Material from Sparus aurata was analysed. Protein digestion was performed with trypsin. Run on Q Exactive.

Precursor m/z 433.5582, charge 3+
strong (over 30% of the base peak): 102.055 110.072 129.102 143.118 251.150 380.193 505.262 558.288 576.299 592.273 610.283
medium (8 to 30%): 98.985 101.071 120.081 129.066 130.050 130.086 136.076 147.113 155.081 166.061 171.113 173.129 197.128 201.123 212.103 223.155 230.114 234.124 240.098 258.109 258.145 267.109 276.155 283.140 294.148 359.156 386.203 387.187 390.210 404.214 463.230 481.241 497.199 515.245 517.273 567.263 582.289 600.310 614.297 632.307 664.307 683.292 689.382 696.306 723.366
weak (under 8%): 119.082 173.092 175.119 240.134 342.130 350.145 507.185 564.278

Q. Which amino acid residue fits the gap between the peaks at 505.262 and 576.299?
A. The difference is 71.037, which corresponds to alanine (A), residue mass 71.037.

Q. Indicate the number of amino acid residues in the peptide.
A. Residue count: 11.

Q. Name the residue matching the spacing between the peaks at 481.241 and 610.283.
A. Peak-to-peak difference 129.042; matches glutamate (E), residue mass 129.043.

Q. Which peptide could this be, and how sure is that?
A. LHETEIATQEK
Assignment confidence: 0.99

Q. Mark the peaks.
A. 576.30 y5+; 610.28 b5+; 251.15 b2+; 505.26 y4+; 558.29 y5-H2O+; 380.19 b3+; 110.07 immonium H; 129.10 y1-H2O+; 592.27 b5-H2O+; 102.06 immonium E; 387.19 y3-NH3+; 258.15 y2-H2O+; 481.24 b4+; 276.16 y2+; 463.23 b4-H2O+; 147.11 y1+; 386.20 y3-H2O+; 230.11 internal TQ; 101.07 immonium Q; 723.37 b6+; 267.11 internal HE; 582.29 a5+; 404.21 y3+; 130.09 y1-NH3+; 497.20 internal HETE; 223.16 a2+; 258.11 internal QE; 240.10 internal QE-H2O; 155.08 internal AT-H2O; 689.38 y6+; 212.10 internal TQ-H2O; 359.16 internal TQE; 173.09 internal AT